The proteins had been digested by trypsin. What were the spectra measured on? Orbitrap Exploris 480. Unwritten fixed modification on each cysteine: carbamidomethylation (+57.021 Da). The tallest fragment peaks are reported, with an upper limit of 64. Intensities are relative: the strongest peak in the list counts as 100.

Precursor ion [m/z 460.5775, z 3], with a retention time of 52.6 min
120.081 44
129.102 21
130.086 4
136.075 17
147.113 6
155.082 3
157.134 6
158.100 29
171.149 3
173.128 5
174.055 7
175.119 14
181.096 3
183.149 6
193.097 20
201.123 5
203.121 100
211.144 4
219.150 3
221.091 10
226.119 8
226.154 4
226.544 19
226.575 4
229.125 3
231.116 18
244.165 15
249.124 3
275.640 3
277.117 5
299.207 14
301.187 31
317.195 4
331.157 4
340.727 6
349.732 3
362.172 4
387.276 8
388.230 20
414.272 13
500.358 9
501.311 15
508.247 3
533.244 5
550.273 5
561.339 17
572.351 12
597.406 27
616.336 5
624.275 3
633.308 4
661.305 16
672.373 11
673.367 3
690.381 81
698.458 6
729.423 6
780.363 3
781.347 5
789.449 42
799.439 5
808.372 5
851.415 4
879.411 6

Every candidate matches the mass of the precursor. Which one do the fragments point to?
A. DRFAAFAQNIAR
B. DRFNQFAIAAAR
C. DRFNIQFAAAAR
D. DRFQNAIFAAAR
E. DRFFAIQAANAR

Answer: B

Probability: 0.99
Ion assignments:
175.119 y1
317.195 y3
388.230 y4
501.311 y5
572.351 y6
533.244 b4
661.305 b5
331.157 b5^2
808.372 b6
879.411 b7
633.308 a5
851.415 a7
120.081 immonium F